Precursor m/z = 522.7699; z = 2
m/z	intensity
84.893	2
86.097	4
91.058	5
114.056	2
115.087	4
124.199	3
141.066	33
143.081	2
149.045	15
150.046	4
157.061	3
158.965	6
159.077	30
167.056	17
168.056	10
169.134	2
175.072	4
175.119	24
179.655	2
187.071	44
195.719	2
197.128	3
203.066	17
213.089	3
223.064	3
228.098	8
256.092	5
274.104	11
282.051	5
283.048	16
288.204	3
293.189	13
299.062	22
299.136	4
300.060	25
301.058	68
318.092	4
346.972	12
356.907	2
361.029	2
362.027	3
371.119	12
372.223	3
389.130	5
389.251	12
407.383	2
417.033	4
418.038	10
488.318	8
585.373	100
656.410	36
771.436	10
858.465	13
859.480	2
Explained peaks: y1 +R (175.119), y2 +L (288.204), y3 +T (389.251), y4 +V (488.318), y5 +P (585.373), y5++ (293.189), y6 +A (656.410), y7 +D (771.436), y8 +S (858.465), b2 +AD (187.071), b3 +S (274.104), b4 +D (389.130), y3-NH3 (372.223), b3-H2O (256.092), b4-H2O (371.119), a2 (159.077), int PV-CO (169.134), int DS-CO (175.072), int PV (197.128), int DS (203.066), int DSD (318.092), Imm-L/I (86.097)
Likeliest peptide: ADSDAPVTLR
Reliability: secure
Modifications: none
Chemical formula: C43H73N13O17
Precursor mass error: +0.5 ppm
Bond coverage: 8 of 9
From protein: 40S ribosomal protein S24 (BJF96_g5231, A0A2J8E0P6)
Residues: 2-11
Taxon: Verticillium dahliae
Observed mass: 1043.525 Da
Residues whose order the peaks leave open: A1-D2

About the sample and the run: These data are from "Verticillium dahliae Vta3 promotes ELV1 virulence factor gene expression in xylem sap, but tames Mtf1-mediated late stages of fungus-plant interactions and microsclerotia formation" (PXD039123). Sampled organism(s): Verticillium dahliae JR2. Sample details: strain: JR2; material: mycelium; medium: potato dextrose medium; time: 5 days growth; extract: GFP-Trap pull-down eluate. Proteins were digested with trypsin. Acquisition was done on Q Exactive HF. The peak lists were processed by MaxQuant, which moves fragments of known charge to their 1+ m/z.